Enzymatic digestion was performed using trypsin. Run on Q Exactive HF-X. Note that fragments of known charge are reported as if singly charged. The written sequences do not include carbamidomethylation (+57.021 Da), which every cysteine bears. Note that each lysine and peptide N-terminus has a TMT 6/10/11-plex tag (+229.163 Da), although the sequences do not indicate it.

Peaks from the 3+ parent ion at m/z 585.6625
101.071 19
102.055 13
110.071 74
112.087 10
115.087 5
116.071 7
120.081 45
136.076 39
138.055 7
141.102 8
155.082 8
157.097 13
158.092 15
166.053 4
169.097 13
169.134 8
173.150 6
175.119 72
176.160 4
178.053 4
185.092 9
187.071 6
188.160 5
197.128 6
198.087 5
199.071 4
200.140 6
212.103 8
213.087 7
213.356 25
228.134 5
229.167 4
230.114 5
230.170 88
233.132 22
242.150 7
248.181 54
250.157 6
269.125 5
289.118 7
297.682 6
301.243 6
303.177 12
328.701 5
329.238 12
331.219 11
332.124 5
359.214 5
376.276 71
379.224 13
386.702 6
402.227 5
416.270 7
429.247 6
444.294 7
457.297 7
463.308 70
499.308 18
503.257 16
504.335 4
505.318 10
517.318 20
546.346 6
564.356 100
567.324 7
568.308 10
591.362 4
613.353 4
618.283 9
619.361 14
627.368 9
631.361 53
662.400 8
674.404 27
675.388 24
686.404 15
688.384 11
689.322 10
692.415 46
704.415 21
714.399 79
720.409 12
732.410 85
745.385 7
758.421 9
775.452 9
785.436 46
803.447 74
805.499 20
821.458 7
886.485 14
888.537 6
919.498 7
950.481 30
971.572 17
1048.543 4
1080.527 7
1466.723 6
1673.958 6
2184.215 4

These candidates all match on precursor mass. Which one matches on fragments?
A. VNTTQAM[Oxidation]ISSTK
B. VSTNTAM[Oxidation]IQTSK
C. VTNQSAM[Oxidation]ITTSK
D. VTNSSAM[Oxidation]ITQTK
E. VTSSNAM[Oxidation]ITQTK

B.

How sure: 0.99
Fragment ions: {"376.28": "y1", "463.31": "y2", "564.36": "y3", "692.42": "y4", "805.50": "y5", "329.24": "b1", "416.27": "b2", "517.32": "b3", "631.36": "b4", "732.41": "b5", "803.45": "b6", "950.48": "b7", "546.35": "y3-H2O", "674.40": "y4-H2O", "675.39": "y4-NH3", "888.54": "y6-CH4SO", "499.31": "b3-H2O", "613.35": "b4-H2O", "714.40": "b5-H2O", "785.44": "b6-H2O", "886.49": "b7-CH4SO", "301.24": "a1", "704.42": "a5", "775.45": "a6", "212.10": "internal-QT-H2O", "230.11": "internal-QT", "242.15": "internal-IQ", "101.07": "imm(Q)", "230.17": "tag ion"}